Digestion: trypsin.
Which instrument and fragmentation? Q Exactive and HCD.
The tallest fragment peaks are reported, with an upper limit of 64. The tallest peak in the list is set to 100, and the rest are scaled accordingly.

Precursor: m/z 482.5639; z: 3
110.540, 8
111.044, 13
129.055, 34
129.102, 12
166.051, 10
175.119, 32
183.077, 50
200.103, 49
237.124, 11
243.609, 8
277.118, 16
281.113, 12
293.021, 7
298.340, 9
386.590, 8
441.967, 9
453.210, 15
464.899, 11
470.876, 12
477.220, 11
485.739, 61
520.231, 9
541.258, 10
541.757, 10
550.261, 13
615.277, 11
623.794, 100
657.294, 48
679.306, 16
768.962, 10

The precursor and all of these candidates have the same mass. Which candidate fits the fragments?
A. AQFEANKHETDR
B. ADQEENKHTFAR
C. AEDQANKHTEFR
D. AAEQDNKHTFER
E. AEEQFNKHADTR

Choice A (AQFEANKHETDR).

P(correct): 0.99
Ion assignments: {"175.12": "y1", "183.08": "b2-17", "200.10": "b2", "277.12": "int FE", "485.74": "y8(2+)", "520.23": "y4", "541.26": "y9-18(2+)", "541.76": "y9-18(2+) M+1", "550.26": "y9(2+)", "615.28": "y10-17(2+)", "623.79": "y10(2+)", "657.29": "y5", "679.31": "y11-17(2+)"}